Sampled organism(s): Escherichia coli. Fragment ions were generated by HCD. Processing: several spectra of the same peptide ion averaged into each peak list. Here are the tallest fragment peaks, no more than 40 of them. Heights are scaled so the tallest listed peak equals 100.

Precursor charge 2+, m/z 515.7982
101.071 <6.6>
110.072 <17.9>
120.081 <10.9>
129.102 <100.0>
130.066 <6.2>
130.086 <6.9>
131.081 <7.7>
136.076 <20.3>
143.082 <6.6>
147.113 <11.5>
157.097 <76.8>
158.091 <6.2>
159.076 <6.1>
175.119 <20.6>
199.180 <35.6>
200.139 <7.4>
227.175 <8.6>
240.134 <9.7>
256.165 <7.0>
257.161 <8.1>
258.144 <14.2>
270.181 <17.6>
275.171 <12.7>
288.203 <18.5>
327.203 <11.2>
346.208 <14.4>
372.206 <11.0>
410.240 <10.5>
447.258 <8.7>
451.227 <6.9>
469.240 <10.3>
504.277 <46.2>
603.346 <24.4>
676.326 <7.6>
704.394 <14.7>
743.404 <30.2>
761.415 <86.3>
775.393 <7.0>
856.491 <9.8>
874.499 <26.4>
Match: [+43.0058]-LIGTVGTAQK
Certainty: near certain, 99%
Lower-ranked matches: n/a
Chemical formula: C44H79N13O15
Cleavages seen: 9 of 9
Protein: Quinone oxidoreductase 1 (qorA, P28304)
Protein's organism: Escherichia coli
Fragment ions: imm Q at 101.071 | a1 at 129.102 | y1-NH3 at 130.086 | internal-GT-CO at 131.081 | y1 at 147.113 | b1 at 157.097 | internal-GT at 159.076 | y2-H2O at 257.161 | y2-NH3 at 258.144 | b2 at 270.181 | y2 at 275.171 | b3 at 327.203 | y3 at 346.208 | y8-H2O++ at 372.206 | b4-H2O at 410.240 | y4 at 447.258 | y5 at 504.277 | y6 at 603.346 | y7 at 704.394 | y8-H2O at 743.404 | y8 at 761.415 | y9-H2O at 856.491 | y9 at 874.499